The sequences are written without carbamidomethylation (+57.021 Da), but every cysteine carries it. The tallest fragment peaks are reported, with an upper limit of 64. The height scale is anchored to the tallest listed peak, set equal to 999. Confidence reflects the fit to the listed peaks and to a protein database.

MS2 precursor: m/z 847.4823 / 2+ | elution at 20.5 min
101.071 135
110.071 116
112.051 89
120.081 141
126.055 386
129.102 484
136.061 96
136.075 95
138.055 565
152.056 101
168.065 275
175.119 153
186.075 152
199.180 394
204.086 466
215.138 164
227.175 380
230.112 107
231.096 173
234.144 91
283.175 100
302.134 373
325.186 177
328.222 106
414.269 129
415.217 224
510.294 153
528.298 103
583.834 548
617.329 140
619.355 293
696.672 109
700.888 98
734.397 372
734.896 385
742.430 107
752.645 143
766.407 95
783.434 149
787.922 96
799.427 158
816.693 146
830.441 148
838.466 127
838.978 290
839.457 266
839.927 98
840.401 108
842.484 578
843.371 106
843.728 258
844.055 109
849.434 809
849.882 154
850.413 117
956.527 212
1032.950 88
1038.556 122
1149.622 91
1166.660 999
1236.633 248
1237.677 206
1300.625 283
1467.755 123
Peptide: LLTEAPLNPKANREK
Confidence in the match: 0.99
Modifications: none | Chemical formula: C74H128N22O23 | Calculated monoisotopic mass: 1692.9523 Da | Precursor mass error: -1.3 ppm | Matched intensity: 46% | Bond coverage: 7 of 14 | Observed mass: 1692.950 Da | Order not fixed by the main ion series: P6-L7, P9-K10, A11-K15
Assigned peaks: [(129.10, "y1-H2O"), (199.18, "a2"), (227.18, "b2"), (302.13, "internal TEA"), (325.19, "internal PLN"), (328.22, "b3"), (415.22, "internal LTEA"), (510.29, "b5-H2O"), (528.30, "b5"), (583.83, "y10++"), (617.33, "y5"), (619.36, "y11++"), (734.40, "y13++"), (734.90, "y13++ M+1"), (838.47, "p-H2O++"), (838.98, "p-NH3++"), (842.48, "y7"), (956.53, "y8"), (1149.62, "y10-NH3"), (1166.66, "y10"), (1237.68, "y11")]

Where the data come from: organism=Homo sapiens. The data were collected using HCD fragmentation.